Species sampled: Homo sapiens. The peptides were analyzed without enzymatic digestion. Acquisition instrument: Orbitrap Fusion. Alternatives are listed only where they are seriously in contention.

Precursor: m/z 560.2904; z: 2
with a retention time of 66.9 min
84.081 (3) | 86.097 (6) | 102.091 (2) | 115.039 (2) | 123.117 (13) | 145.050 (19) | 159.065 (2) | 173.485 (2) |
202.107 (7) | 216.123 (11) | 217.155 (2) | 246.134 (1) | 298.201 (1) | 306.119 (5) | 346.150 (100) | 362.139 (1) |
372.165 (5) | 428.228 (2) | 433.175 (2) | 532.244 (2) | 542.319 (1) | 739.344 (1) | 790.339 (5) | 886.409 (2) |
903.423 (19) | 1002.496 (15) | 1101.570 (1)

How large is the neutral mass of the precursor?
1118.566 Da, i.e. (m/z − 1.00728) × 2.

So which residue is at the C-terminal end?
Valine (V)

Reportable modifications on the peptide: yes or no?
Yes (oxidation on M2).

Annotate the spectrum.
y_2 +VV = 217.155 | b_3 +VM(+15.99)D = 362.139 | b_4 +A = 433.175 | b_5 +V = 532.244 | b_8 +GSN = 790.339 | b_9 +I = 903.423 | b_10 +V = 1002.496 | Imm-L/I = 86.097

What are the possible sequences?
VM(+15.99)DAVGSNIVV
Match confidence: 99%

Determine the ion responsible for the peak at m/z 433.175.
The ion b_4 accounts for m/z 433.175: the first 4 residues (VMDA), charge 1+.

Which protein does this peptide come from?
NADH-ubiquinone oxidoreductase 75 kDa subunit, mitochondrial (NDUFS1, P28331), residues 253 to 263.